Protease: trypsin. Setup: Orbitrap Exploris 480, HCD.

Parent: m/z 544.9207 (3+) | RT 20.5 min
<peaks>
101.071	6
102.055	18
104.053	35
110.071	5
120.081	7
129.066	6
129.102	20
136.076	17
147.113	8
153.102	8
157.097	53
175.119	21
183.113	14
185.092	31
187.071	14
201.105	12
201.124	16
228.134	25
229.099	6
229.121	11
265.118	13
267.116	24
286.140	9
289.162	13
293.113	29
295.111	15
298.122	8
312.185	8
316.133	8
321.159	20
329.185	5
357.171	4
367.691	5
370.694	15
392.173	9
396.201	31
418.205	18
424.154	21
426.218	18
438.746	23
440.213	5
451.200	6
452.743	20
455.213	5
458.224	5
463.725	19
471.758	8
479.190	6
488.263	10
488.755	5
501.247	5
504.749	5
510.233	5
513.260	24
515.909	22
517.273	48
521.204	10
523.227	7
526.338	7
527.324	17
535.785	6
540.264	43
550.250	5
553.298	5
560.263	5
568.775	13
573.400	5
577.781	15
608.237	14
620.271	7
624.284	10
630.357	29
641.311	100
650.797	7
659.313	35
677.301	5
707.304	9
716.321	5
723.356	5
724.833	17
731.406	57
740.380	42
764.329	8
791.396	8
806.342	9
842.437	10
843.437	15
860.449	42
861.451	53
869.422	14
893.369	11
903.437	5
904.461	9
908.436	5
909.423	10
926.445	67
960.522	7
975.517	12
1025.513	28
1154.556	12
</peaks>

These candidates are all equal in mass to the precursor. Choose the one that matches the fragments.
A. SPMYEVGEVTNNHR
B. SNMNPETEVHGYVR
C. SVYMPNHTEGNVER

Candidate A. Count the b and y ions that match: 22 for A, 1 for B and 2 for C.

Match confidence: 0.99
Peak annotations: 102.055: Imm-E; 104.053: Imm-M; 110.071: Imm-H; 136.076: Imm-Y; 157.097: a2; 175.119: y1; 183.113: internal VT-18; 185.092: b2; 187.071: internal GE; 201.105: internal PM-28; 201.124: internal VT; 229.099: internal PM; 265.118: internal YE-28; 267.116: internal MY-28; 286.140: internal EVG; 293.113: internal YE; 295.111: internal MY; 298.122: b3-18; 316.133: b3; 321.159: y5^2; 370.694: y6^2; 424.154: internal MYE; 426.218: y3; 455.213: y8-17^2; 463.725: y8^2; 504.749: y9-17^2; 513.260: y9^2; 515.909: y13^3; 521.204: internal PMYE; 540.264: y4; 568.775: y10-18^2; 577.781: y10^2; 608.237: b5; 620.271: internal PMYEV; 624.284: y5-17; 641.311: y5; 650.797: y11-17^2; 659.313: y11^2; 677.301: internal PMYEVG; 707.304: b6; 716.321: y12-17^2; 723.356: y6-17; 724.833: y12^2; 740.380: y6; 764.329: b7; 869.422: y7; 893.369: b8; 908.436: y8-18; 909.423: y8-17; 926.445: y8; 1025.513: y9; 1154.556: y10
Probably mixed in: GAVETIVENR [z=2] - 129.066: b2; 228.134: b3; 289.162: y2; 418.205: y3; 458.224: b5; 517.273: y4; 630.357: y5; 731.406: y6; 860.449: y7